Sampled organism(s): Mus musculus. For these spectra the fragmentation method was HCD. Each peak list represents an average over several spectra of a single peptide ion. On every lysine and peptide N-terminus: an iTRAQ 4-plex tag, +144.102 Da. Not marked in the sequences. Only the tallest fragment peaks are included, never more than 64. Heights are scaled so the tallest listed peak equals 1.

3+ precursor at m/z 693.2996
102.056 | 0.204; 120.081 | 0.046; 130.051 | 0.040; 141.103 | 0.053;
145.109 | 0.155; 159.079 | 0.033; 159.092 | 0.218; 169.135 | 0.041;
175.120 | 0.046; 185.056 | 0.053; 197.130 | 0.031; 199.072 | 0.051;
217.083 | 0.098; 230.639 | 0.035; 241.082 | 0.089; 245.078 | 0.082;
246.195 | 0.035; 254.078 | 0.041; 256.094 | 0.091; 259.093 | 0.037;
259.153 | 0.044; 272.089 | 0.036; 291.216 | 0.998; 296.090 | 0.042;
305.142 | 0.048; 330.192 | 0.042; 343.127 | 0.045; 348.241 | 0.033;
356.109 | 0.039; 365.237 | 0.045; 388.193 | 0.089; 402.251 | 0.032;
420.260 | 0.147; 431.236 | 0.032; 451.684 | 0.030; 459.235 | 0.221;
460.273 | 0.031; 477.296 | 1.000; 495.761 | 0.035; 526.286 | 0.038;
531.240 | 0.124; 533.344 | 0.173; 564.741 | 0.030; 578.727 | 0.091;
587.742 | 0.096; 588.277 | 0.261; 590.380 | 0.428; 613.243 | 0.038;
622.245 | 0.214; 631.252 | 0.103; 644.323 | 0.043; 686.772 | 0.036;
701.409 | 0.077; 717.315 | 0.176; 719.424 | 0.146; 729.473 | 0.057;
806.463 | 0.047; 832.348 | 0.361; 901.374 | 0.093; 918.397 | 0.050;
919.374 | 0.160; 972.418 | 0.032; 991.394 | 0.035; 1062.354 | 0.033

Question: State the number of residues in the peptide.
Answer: The peptide is 15 residues long.

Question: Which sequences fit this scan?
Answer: NAEEEDSAS(ph)DSELWK
Confidence: high, 95%

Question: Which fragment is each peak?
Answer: 102.06 immonium E; 145.11 cleaved tag; 159.08 internal-SA; 159.09 immonium W; 199.07 internal-SE-H2O; 217.08 internal-SE; 230.64 y2-NH3++; 241.08 internal-EE-H2O; 245.08 internal-ED; 259.09 internal-EE; 259.15 b1; 291.22 y1; 330.19 b2; 431.24 a3; 459.24 b3; 460.27 y2-NH3; 477.30 y2; 495.76 y7-H3PO4++; 588.28 b4; 590.38 y3; 701.41 y4-H2O; 717.32 b5; 719.42 y4; 806.46 y5; 832.35 b6; 901.37 b7-H2O; 919.37 b7; 972.42 b8-H2O

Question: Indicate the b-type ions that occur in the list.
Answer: b1, b2, b3, b4, b5, b6 and b7.

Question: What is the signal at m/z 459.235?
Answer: The peak at m/z 459.235 belongs to b3, i.e. the first 3 residues (NAE), charge 1+.

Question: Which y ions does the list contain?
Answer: y1, y2, y3, y4 and y5.

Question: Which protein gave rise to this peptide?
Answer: Protein FRA10AC1 homolog (Fra10ac1, Q8BP78), residues 277 to 291.